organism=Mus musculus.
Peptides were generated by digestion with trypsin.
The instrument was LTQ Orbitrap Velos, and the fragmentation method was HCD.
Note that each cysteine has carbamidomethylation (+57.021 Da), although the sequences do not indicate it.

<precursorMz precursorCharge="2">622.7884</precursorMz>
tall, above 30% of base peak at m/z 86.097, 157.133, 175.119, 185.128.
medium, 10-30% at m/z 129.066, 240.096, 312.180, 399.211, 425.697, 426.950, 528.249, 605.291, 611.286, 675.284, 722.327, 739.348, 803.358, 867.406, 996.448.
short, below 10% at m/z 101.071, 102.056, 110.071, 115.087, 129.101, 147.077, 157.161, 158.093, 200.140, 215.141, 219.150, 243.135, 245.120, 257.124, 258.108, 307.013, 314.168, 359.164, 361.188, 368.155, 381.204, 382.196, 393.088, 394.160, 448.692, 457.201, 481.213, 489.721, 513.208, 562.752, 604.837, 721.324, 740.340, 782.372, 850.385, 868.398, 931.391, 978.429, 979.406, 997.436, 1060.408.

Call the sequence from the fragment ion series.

Precursor neutral mass is 1243.562 Da (m/z 622.7884, charge state 2+).

y series, C-terminal end first, starting from the mass of water plus a proton (19.018):
y1 175.119: +156.101 = R
y2 312.180: +137.061 = H
y3 399.211: +87.031 = S
y4 528.249: +129.038 = E
y5 675.284: +147.035 = M(+15.99)
y6 803.358: +128.074 = Q
Last y -> MH+ (whole peptide): 441.21 = a gap of unknown composition

Here is the b series, read from the N-terminus and starting from a proton (1.007):
b2 185.128: +184.121 = maybe A + L/I; order not shown
b3 314.168: +129.040 = E

Joining the ladders at b 314.168 and y 803.358: 128.05 = Q

So far the sequence reads <184.121>EQQM[Oxidation]ESHR, with masses in place of the unread parts.

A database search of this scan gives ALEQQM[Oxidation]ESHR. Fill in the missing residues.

AL accounts for the 184.121 gap (calc. 184.121).
Whole peptide: calculated 1243.562 Da, measured 1243.562.

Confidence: 0.99
Peak assignments:
y1	175.119
y2	312.180
y3	399.211
y4	528.249
y5	675.284
y6	803.358
y7	931.391
b2	185.128
b3	314.168
y1-NH3	158.093
y3-H2O	381.204
y5-CH4SO	611.286
y6-CH4SO	739.348
y7-CH4SO	867.406
y7-H2O²⁺	457.201
y8-CH4SO	996.448
b7-CH4SO	782.372
a2	157.133
LE-CO internal	215.141
EQ-H2O internal	240.096
LE internal	243.135
QQ internal	257.124
EQ internal	258.108
L/I immonium	86.097
Q immonium	101.071
E immonium	102.056
H immonium	110.071